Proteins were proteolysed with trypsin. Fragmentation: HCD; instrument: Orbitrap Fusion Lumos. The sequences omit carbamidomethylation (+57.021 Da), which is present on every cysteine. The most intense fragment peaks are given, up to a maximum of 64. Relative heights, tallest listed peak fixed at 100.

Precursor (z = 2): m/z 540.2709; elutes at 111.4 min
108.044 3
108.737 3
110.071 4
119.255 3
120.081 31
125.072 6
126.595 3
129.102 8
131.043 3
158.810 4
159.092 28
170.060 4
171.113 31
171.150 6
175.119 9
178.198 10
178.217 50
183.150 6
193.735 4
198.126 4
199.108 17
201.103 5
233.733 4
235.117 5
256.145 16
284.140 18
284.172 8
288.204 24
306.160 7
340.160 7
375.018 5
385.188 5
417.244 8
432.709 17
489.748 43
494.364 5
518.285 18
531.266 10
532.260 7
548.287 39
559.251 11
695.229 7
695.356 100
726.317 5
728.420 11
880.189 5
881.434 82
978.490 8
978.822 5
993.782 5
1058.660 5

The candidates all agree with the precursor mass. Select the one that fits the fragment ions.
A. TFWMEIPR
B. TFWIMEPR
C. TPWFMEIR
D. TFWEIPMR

C
Per candidate, the matched b and y ions number 3 for A, 5 for B, 11 for C and 4 for D.

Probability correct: 99%
Labelled peaks:
  175.12 y1
  288.20 y2
  417.24 y3
  548.29 y4
  695.36 y5
  881.43 y6
  978.49 y7
  489.75 y7++
  199.11 b2
  385.19 b3
  532.26 b4
  432.71 y6-NH3++
  171.11 a2
  531.27 parent-H2O++
  256.15 int PW-CO
  284.14 int PW
  120.08 F immonium
  159.09 W immonium